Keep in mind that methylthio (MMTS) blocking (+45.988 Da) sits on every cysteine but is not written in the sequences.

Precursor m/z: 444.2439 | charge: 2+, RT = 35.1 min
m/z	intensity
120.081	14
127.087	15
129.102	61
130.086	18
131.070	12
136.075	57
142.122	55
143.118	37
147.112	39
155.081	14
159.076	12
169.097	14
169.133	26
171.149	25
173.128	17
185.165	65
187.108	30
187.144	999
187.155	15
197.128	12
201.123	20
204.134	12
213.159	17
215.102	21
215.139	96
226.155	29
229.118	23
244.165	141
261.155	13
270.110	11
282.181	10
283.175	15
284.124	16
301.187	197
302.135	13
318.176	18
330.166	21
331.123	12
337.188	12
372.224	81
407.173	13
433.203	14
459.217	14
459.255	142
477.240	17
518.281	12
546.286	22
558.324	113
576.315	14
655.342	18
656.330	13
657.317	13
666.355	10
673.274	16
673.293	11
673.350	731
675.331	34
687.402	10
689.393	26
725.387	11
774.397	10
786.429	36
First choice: TIDVSAGPK
Reliability: 99%
Monoisotopic mass: 886.4760 Da
Backbone bonds with an ion: 8 of 8
Observed mass: 886.473 Da
Peaks accounted for:
187.14: a2
673.35: y7
301.19: y3
459.26: y5
244.17: y2
558.32: y6
215.14: b2
372.22: y4
129.10: y1-H2O
147.11: y1
786.43: y8
187.11: int(VS)
226.16: y2-H2O
229.12: int(ID)
215.10: int(DV)
330.17: b3
201.12: int(ID-CO)
130.09: y1-NH3
655.34: y7-H2O
284.12: int(DVS-H2O)
283.18: y3-H2O
127.09: int(GP-CO)
155.08: int(GP)
169.10: int(VS-H2O)
656.33: y7-NH3
302.14: int(DVS)
197.13: b2-H2O
159.08: int(SA)

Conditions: The sample was sourced from Marchantia polymorpha. The proteins were cleaved with trypsin. The spectra come from Orbitrap Exploris 480, and fragmentation was by HCD.